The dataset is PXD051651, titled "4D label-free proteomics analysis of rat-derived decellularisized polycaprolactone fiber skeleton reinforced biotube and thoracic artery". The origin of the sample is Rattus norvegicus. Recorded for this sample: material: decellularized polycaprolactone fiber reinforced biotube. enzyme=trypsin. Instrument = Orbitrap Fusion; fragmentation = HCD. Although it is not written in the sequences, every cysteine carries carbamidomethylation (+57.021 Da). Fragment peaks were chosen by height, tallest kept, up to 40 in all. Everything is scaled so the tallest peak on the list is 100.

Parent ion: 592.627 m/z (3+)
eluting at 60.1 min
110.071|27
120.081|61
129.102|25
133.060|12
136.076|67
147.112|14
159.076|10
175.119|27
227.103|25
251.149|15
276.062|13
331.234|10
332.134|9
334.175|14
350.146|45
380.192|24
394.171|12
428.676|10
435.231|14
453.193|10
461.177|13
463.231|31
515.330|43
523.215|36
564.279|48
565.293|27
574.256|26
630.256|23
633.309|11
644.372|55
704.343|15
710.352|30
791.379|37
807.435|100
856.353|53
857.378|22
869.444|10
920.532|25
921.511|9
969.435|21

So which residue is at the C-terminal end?
Arginine, i.e. R.

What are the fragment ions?
175.119 is y1 +R, 515.330 is y4 +NLI, 644.372 is y5 +E, 807.435 is y6 +Y, 920.532 is y7 +I, 276.062 is b2 +DC, 630.256 is b5 +KPE, 856.353 is b7 +PE, 428.676 is b7++, 969.435 is b8 +I, 565.293 is y9-NH3++, 227.103 is PE internal, 136.076 is imm(Y)

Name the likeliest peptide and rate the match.
DCKPEPEIYENLIR [high, 99%]